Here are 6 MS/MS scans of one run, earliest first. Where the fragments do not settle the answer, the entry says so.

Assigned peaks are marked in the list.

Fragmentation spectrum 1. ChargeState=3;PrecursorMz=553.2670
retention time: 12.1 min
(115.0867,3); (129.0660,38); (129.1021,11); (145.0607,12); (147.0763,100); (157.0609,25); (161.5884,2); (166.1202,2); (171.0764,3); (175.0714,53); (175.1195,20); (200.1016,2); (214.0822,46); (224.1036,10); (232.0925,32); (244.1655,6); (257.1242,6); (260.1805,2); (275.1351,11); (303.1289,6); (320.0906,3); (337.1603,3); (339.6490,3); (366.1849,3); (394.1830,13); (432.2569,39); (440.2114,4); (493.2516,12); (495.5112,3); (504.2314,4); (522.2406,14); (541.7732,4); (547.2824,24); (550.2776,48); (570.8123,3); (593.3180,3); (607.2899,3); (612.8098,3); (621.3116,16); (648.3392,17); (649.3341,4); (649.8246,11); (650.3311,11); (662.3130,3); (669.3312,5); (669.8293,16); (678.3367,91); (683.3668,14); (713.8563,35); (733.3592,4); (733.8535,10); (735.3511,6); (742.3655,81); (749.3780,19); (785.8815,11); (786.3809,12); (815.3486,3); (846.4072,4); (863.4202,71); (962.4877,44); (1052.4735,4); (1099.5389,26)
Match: none found

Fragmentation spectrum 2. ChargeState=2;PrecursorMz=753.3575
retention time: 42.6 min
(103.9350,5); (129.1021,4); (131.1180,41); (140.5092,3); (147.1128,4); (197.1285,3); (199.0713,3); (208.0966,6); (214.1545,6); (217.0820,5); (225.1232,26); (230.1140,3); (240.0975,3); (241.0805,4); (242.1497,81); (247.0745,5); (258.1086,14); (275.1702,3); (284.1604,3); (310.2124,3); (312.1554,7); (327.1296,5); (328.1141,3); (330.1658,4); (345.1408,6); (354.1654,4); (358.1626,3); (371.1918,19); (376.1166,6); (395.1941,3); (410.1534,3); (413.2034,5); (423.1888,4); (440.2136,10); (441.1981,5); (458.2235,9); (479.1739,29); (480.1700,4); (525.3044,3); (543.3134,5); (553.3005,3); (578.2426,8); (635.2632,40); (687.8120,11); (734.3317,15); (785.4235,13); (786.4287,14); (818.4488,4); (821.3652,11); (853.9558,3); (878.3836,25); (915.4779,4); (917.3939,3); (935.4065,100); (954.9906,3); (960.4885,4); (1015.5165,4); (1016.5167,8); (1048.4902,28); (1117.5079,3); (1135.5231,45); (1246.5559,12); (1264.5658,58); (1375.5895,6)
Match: unassigned

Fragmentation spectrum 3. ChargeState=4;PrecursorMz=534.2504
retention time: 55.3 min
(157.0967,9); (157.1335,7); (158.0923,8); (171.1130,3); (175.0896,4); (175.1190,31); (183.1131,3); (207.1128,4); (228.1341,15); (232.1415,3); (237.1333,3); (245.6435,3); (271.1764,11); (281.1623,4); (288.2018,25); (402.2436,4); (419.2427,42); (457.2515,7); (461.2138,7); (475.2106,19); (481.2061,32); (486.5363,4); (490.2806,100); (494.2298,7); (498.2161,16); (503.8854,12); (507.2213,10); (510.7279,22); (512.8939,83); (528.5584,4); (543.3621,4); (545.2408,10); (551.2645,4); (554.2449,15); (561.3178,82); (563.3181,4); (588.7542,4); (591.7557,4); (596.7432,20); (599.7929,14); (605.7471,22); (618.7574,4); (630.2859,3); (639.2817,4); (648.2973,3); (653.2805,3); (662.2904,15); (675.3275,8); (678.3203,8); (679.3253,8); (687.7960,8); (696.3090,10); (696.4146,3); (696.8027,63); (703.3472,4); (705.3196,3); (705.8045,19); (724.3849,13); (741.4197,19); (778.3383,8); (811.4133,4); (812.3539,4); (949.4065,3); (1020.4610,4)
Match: unassigned

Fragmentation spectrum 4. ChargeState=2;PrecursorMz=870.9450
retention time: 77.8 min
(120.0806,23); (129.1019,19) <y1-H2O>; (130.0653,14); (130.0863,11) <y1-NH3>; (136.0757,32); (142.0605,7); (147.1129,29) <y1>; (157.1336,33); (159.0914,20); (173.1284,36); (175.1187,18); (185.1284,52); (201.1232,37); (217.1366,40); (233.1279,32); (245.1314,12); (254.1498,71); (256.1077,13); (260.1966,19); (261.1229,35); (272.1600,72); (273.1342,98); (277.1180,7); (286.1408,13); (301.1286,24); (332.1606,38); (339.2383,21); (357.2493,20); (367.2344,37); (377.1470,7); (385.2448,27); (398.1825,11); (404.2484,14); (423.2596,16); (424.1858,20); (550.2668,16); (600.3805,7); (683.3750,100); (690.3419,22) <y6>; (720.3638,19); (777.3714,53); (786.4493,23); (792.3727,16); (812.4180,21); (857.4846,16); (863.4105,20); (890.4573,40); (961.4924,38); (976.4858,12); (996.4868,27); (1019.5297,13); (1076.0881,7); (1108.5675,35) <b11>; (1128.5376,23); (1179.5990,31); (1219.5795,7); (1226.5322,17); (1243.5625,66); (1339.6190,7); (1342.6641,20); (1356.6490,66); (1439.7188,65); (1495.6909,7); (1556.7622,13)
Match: KPGKEDGNKPGKEDNK
Confidence: 0.30
Next best: none of these [0.70]
Probably co-isolated: GEVVSEVYTQVGQTDYAGEIAQIR, 3+, precursor 871.43. Ions: 175.1187 is y1, 286.1408 is b3, 600.3805 is y5, 786.4493 is y7, 857.4846 is y8, 863.4105 is b8

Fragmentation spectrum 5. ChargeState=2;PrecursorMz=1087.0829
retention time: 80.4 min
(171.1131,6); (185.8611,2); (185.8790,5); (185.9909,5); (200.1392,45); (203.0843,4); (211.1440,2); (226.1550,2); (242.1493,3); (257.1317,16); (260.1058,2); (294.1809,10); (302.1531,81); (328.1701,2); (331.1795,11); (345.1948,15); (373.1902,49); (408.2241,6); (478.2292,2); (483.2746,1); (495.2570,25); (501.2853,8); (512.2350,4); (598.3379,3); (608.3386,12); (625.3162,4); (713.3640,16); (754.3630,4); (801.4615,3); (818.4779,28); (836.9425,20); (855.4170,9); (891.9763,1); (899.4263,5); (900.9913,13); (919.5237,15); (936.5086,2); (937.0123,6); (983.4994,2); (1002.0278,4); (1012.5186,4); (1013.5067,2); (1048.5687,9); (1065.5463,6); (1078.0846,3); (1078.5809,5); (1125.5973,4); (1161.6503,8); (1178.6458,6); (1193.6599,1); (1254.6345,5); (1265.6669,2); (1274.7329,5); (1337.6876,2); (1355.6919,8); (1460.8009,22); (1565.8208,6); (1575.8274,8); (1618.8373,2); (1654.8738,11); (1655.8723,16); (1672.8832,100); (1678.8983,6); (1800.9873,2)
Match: no peptide assigned

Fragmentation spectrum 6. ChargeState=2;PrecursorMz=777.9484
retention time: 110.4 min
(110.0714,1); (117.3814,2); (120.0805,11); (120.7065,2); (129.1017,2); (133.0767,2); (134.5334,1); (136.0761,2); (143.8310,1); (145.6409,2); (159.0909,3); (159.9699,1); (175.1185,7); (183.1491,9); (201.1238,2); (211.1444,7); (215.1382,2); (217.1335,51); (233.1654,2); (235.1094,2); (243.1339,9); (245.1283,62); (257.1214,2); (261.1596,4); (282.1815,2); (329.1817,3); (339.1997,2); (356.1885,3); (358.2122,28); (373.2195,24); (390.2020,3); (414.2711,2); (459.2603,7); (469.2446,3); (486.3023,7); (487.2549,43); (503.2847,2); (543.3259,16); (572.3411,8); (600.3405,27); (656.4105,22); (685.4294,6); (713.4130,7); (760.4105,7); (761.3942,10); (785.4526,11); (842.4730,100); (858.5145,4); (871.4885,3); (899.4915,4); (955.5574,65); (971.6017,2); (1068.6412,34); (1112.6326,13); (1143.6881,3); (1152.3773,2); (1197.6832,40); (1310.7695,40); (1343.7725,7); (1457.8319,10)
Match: unassigned

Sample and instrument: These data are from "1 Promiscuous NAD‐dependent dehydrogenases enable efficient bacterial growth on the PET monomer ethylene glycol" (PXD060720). The analysed material came from Paracoccus denitrificans SD1. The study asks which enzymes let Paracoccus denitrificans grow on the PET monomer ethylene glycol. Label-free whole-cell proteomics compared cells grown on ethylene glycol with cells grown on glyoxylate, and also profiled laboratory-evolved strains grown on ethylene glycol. Protein cleavage by trypsin. Mass spectrometer Orbitrap Exploris 480, fragmentation HCD.